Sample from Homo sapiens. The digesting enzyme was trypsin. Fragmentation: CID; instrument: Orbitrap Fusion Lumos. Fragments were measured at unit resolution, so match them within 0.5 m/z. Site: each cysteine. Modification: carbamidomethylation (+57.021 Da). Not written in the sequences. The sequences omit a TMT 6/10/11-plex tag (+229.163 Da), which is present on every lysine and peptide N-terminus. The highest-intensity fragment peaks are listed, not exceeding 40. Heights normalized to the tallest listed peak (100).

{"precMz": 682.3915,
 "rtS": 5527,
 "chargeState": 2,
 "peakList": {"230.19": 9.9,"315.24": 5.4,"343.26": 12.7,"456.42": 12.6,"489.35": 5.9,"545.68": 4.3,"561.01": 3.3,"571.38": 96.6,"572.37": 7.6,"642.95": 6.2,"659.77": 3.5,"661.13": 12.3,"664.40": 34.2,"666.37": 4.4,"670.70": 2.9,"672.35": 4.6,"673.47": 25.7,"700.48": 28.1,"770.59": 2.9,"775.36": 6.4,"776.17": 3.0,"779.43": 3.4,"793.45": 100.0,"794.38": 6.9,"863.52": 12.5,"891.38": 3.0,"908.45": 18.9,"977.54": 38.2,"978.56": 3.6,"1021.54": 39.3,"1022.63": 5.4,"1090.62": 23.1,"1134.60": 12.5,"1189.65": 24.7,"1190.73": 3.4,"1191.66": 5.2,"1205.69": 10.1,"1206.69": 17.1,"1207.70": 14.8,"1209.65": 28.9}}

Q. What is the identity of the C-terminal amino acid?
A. The residue is arginine (R).

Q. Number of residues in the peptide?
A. 9 residues.

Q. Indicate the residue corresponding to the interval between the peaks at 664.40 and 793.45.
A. The spacing of 129.05 matches glutamate (E), whose residue mass is 129.04.

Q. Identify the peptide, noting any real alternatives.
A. LLDEYNLVR (prob. 99%)

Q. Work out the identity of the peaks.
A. 315.24 a1 | 343.26 b1 | 456.42 b2 | 571.38 b3 | 572.37 b3 iso1 | 664.40 y5 | 672.35 a4 | 673.47 prec-H2O++ | 700.48 b4 | 775.36 y6-H2O | 776.17 y6-H2O iso1 | 793.45 y6 | 794.38 y6 iso1 | 863.52 b5 | 891.38 y7-NH3 | 908.45 y7 | 977.54 b6 | 978.56 b6 iso1 | 1021.54 y8 | 1022.63 y8 iso1 | 1090.62 b7 | 1189.65 b8 | 1190.73 b8 iso1

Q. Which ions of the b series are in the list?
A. b1, b2, b3, b4, b5, b6, b7 and b8.

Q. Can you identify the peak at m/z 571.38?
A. m/z 571.38, ion b3, the first 3 residues (LLD), charge 1+.

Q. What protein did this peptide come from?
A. Neurogenic locus notch homolog protein 1 (NOTCH1, P46531), residues 2112 to 2120.

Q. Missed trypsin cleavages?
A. No site was missed.